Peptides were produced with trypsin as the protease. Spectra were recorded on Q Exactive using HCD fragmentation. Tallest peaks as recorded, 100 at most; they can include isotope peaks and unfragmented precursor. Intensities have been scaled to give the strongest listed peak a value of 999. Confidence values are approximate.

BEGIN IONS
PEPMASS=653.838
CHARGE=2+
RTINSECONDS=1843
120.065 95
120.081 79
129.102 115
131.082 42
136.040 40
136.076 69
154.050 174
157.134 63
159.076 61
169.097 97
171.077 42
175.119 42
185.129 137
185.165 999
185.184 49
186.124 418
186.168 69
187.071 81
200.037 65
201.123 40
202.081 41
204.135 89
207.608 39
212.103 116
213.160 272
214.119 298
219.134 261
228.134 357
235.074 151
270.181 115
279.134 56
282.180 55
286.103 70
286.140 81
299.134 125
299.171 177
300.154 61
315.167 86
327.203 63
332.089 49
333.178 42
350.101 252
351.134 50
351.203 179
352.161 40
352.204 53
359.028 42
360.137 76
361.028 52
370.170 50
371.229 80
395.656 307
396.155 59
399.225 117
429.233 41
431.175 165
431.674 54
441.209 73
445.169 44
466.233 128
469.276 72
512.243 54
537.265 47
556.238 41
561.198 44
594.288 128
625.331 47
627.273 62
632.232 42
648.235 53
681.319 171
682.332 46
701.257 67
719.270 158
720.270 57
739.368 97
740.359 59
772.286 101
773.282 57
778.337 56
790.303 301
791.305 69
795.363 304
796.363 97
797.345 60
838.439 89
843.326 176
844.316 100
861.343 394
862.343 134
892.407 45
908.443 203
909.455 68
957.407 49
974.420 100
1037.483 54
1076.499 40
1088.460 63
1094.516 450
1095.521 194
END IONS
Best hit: LVGEINSGADFGK (confident, 99%)
Modified residues: none; Calculated mass: 1305.6565 Da; Precursor neutral mass: 1305.661 Da; Residues whose order the peaks leave open: L1-V2, G12-K13
Ion assignments: imm F = 120.081, y1-H2O = 129.102, a2 = 185.165, y2-H2O = 186.124, a2 13C = 186.168, y2 = 204.135, b2 = 213.160, b3 = 270.181, internal VGE = 286.140, internal GEI = 300.154, internal INS = 315.167, y3 = 351.203, y3 13C = 352.204, a4 = 371.229, b4 = 399.225, y4 = 466.233, y5 = 537.265, y6 = 594.288, y7 = 681.319, y8-NH3 = 778.337, y8 = 795.363, y8 13C = 796.363, y9 = 908.443, y10 = 1037.483, y11-H2O = 1076.499, y11 = 1094.516, y11 13C = 1095.521